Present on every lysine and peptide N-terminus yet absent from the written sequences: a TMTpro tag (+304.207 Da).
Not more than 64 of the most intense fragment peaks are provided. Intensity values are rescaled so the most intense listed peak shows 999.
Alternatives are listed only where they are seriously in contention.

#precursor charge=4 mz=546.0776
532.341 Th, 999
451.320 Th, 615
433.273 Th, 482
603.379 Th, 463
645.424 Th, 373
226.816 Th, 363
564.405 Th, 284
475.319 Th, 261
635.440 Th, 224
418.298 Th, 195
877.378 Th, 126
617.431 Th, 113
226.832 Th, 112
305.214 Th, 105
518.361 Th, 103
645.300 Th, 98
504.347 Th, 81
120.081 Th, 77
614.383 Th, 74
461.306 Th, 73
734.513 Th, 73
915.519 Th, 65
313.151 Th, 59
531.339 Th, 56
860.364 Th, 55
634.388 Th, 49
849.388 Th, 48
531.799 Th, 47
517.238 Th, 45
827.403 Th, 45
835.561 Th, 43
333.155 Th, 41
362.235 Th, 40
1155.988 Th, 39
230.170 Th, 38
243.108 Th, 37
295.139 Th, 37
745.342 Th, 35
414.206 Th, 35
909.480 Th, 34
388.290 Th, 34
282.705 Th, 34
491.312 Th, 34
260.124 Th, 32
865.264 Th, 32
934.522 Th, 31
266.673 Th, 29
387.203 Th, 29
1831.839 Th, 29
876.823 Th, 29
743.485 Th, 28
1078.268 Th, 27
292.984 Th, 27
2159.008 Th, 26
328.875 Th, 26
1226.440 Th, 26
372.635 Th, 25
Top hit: QVAPSQFGQVTVALK [99%]
Molecular formula: C87[13C]14H167N21[15N]4O27
Theoretical neutral mass: 2180.2814 Da
Precursor error: -0.1 ppm
Bonds covered: 9 of 14
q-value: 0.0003
Observed mass: 2180.281 Da
Residues the ladder does not order: P4-Q6, F7-V10
Peaks accounted for: 120.08 -> Imm-F | 282.71 -> y(2)++ | 295.14 -> int. PSQ-H2O | 305.21 -> intact tag | 313.15 -> int. PSQ | 333.16 -> int. QFG | 433.27 -> b(1)+ | 451.32 -> y(1)+ | 504.35 -> a(2)+ | 517.24 -> int. PSQFG | 532.34 -> b(2)+ | 564.41 -> y(2)+ | 603.38 -> b(3)+ | 617.43 -> y(3)-H2O+ | 635.44 -> y(3)+ | 645.30 -> int. PSQFGQ | 734.51 -> y(4)+ | 835.56 -> y(5)+ | 915.52 -> b(6)+

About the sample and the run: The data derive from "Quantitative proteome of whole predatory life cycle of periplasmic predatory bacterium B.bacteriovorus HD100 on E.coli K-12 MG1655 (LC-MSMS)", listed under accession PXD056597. The sample analysed here came from Bdellovibrio bacteriovorus HD100. Conditions of this sample: strain: HD100 and K-12 MG1655; material: cell pellet; genotype: wild type; medium: Ca/HEPES buffer. The digest was prepared with trypsin. Instrument: Orbitrap Fusion Lumos.